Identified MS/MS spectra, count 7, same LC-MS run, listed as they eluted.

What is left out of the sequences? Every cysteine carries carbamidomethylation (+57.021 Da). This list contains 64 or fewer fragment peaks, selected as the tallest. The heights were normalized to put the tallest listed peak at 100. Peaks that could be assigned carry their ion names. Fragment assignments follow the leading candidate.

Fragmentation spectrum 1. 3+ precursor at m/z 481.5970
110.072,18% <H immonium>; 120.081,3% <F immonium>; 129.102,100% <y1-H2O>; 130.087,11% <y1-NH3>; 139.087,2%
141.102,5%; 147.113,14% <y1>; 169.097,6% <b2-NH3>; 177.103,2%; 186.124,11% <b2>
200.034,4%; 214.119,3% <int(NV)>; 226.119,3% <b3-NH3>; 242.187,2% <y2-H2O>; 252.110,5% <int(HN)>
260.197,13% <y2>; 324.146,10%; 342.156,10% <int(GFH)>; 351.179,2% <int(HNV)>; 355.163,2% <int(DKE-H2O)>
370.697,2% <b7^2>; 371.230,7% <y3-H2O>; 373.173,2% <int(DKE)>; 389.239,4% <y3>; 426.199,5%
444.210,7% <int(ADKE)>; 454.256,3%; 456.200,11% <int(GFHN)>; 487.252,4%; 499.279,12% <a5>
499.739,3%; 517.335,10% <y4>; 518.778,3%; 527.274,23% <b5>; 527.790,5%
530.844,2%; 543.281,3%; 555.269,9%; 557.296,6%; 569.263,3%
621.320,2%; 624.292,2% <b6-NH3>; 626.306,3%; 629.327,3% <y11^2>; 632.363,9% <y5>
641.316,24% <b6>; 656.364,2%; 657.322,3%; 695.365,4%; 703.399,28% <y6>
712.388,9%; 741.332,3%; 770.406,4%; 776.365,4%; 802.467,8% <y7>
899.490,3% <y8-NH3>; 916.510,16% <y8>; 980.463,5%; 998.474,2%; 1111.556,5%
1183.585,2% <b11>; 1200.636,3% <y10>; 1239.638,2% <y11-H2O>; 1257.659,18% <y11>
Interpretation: GKGFHNVADKELK
Est. probability: 0.99
Cleavages seen: 10 of 12

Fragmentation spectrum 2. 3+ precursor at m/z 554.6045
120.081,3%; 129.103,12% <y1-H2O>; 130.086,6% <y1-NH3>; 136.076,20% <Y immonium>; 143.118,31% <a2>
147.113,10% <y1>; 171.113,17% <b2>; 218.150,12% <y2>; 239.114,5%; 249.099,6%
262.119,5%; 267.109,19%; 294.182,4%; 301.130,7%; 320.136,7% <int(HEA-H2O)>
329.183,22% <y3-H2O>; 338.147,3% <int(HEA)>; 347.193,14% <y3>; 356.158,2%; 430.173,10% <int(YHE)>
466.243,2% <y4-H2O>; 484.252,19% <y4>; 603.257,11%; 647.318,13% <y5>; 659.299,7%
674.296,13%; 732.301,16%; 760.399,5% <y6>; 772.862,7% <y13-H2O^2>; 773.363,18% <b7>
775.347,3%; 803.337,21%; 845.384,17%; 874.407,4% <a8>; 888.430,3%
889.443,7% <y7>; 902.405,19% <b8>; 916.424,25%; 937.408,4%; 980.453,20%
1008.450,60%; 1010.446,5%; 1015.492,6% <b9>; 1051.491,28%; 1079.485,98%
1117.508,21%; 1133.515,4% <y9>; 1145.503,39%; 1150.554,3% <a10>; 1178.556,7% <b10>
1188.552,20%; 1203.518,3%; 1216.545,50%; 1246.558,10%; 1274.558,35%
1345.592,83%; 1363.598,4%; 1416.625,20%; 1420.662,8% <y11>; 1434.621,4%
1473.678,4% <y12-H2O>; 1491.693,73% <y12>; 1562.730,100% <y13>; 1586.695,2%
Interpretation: VAAMREDELYHEAK
Est. probability: 0.99
Cleavages seen: 11 of 13

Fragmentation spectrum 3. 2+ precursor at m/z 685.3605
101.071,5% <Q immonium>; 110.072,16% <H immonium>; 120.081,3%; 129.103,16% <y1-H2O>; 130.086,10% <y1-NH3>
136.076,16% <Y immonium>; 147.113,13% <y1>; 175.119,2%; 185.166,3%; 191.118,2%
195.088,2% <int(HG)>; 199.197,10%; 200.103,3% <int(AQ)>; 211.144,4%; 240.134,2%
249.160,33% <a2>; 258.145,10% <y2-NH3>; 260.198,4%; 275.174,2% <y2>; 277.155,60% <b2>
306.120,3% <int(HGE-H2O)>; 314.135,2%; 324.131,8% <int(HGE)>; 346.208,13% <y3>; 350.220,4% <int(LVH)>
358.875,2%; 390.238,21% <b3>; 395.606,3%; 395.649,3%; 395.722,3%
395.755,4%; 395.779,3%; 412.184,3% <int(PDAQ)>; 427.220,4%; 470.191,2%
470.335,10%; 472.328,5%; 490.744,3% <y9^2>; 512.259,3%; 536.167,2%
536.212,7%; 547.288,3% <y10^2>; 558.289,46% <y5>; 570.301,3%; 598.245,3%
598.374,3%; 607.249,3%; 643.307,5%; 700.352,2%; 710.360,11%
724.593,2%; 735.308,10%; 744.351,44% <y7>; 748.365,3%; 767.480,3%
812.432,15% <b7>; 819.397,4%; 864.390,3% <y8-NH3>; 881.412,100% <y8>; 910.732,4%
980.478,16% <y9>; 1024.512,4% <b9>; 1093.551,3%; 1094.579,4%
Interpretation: IYLVHGEPDAQK
Est. probability: 0.99
Cleavages seen: 8 of 11

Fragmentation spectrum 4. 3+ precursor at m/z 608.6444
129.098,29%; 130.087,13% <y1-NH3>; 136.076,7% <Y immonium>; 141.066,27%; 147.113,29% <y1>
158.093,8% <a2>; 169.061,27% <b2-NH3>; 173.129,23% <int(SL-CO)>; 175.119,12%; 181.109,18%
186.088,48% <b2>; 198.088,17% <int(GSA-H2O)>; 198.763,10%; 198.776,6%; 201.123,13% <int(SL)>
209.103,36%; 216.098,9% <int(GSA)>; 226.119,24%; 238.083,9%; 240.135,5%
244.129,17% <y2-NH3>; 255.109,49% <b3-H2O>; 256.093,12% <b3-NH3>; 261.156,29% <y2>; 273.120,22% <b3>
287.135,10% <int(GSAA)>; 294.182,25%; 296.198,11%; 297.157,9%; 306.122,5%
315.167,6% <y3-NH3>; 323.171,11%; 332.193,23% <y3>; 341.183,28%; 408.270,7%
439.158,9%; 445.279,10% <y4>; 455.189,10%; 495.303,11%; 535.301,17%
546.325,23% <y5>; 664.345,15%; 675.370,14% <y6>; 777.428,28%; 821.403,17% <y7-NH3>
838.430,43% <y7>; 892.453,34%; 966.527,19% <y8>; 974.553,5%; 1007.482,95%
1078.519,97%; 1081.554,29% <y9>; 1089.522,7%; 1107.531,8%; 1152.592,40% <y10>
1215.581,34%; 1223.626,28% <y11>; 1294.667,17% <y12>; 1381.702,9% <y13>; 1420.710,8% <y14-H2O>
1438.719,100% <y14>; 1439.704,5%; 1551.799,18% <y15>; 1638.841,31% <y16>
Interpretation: ANSLGSAAADKYETLANK
Est. probability: 0.99
Cleavages seen: 16 of 17
Apparently also in the isolation window: HADDIEAAFAR (2+, m/z 608.29): 175.12 y1 | 209.10 b2 | 439.16 b4 | 535.30 y5 | 664.35 y6 | 777.43 y7 | 892.45 y8 | 1007.48 y9 | 1078.52 y10

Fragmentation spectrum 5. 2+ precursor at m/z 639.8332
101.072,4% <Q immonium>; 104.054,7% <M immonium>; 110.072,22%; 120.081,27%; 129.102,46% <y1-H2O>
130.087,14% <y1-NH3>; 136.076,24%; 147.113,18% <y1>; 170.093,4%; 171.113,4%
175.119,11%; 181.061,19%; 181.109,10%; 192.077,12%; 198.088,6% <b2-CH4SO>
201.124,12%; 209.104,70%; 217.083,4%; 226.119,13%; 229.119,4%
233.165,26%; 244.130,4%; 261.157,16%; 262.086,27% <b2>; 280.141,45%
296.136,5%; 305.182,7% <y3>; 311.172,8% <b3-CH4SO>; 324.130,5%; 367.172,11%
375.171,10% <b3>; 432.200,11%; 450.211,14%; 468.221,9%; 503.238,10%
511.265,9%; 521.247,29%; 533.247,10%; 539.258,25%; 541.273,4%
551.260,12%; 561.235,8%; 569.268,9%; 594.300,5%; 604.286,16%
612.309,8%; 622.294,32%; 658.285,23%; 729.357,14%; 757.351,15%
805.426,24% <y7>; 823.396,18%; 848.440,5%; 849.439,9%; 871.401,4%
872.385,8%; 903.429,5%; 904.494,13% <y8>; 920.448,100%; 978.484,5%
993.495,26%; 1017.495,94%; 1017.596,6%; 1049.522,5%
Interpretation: NM[+15.9949]LVLQQMTGK
Est. probability: 0.90
Cleavages seen: 5 of 10

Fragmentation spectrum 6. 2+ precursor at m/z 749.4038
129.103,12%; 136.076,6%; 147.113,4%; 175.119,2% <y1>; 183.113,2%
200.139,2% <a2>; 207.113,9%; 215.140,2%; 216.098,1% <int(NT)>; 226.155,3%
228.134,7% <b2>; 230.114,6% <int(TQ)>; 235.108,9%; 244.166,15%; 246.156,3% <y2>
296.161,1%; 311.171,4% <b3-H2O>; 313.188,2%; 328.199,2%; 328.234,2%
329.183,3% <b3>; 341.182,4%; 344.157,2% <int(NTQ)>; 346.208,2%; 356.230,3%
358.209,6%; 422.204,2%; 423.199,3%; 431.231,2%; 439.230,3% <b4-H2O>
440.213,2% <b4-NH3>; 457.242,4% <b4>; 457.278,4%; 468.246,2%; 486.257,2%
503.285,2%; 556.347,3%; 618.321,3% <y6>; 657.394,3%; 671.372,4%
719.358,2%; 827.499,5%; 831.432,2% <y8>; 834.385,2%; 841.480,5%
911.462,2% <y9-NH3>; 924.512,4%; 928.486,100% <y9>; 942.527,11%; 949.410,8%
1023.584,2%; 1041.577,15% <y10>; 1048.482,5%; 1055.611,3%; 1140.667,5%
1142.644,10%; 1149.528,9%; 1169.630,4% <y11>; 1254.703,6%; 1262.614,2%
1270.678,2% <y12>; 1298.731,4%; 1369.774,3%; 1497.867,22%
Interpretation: LNTQIPNVTAAEAR
Est. probability: 0.99
Cleavages seen: 8 of 13
Apparently also in the isolation window: AYITVDDSENLEK (2+, m/z 748.86): 147.11 y1 | 235.11 b2 | 503.29 y4 | 719.36 y6 | 834.39 y7 | 949.41 y8 | 1048.48 y9 | 1149.53 y10 | 1262.61 y11

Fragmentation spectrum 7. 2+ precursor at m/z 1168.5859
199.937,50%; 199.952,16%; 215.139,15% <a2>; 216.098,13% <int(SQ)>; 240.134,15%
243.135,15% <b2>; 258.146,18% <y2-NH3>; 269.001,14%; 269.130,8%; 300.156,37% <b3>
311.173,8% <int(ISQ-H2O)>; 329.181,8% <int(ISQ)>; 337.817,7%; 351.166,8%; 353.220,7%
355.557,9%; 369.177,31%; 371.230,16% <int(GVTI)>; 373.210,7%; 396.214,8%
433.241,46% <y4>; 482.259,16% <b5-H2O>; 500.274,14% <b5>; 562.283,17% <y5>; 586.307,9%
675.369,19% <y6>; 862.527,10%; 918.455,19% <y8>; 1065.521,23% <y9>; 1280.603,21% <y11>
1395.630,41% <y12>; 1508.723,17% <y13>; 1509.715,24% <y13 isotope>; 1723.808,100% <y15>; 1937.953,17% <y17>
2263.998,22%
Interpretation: IEGVTISQIDSQFNELEGTQK
Est. probability: 0.99
Cleavages seen: 13 of 20

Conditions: The sample: organism: Treponema phagedenis; material: cell pellet. Proteins were subjected to digestion with trypsin. Measured on Q Exactive.